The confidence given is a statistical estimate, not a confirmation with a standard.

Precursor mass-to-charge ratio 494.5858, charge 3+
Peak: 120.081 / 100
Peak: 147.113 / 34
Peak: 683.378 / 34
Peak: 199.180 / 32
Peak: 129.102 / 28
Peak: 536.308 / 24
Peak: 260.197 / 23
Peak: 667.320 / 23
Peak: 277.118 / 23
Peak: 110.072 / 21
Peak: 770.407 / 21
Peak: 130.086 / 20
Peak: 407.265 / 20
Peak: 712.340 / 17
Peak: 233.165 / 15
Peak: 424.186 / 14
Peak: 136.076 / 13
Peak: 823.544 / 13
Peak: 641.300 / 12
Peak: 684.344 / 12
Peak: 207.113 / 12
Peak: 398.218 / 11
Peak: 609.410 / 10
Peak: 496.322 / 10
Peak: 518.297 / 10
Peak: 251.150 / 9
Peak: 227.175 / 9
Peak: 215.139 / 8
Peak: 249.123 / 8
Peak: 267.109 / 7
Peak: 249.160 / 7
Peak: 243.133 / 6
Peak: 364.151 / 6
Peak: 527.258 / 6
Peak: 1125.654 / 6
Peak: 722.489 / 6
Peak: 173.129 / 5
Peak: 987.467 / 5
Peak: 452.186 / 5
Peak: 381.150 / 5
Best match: FLHENASFEFLK
ID confidence: 99%
PTMs: none
Calculated mass: 1480.7351 Da
Error: +0.3 ppm
Share of listed intensity explained: 75%
Source protein: peptidylprolyl isomerase (NEMVEDRAFT_v1g129106, A7SRS8)
Location: 27-38
Organism: Nematostella vectensis
Observed mass: 1480.736 Da
Residues whose order the peaks leave open: F1-H3
Annotated peaks:
Peak: 120.081 / 100 [imm. F]
Peak: 147.113 / 34 [y(1)+]
Peak: 683.378 / 34 [y(5)+]
Peak: 199.180 / 32 [?]
Peak: 129.102 / 28 [y(1)-H2O+]
Peak: 536.308 / 24 [y(4)+]
Peak: 260.197 / 23 [y(2)+]
Peak: 667.320 / 23 [?]
Peak: 277.118 / 23 [internal-FE]
Peak: 110.072 / 21 [imm. H]
Peak: 770.407 / 21 [y(6)+]
Peak: 130.086 / 20 [y(1)-NH3+]
Peak: 407.265 / 20 [y(3)+]
Peak: 712.340 / 17 [b(6)+]
Peak: 233.165 / 15 [a(2)+]
Peak: 424.186 / 14 [internal-FEF]
Peak: 136.076 / 13 [?]
Peak: 823.544 / 13 [?]
Peak: 641.300 / 12 [b(5)+]
Peak: 684.344 / 12 [a(6)+]
Peak: 207.113 / 12 [?]
Peak: 398.218 / 11 [b(3)+]
Peak: 609.410 / 10 [?]
Peak: 496.322 / 10 [?]
Peak: 518.297 / 10 [y(4)-H2O+]
Peak: 251.150 / 9 [internal-LH]
Peak: 227.175 / 9 [?]
Peak: 215.139 / 8 [?]
Peak: 249.123 / 8 [internal-FE-CO]
Peak: 267.109 / 7 [internal-HE]
Peak: 249.160 / 7 [?]
Peak: 243.133 / 6 [?]
Peak: 364.151 / 6 [internal-SFE]
Peak: 527.258 / 6 [b(4)+]
Peak: 1125.654 / 6 [?]
Peak: 722.489 / 6 [?]
Peak: 173.129 / 5 [?]
Peak: 987.467 / 5 [?]
Peak: 452.186 / 5 [internal-HENA]
Peak: 381.150 / 5 [internal-HEN]

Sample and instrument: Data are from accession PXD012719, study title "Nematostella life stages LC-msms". The sample material stems from Nematostella vectensis. Proteins were subjected to digestion with trypsin. The experiment used Q Exactive as its mass spectrometer. These are deconvoluted peaks, so an ion of higher charge, the precursor included, can appear at its 1+ m/z.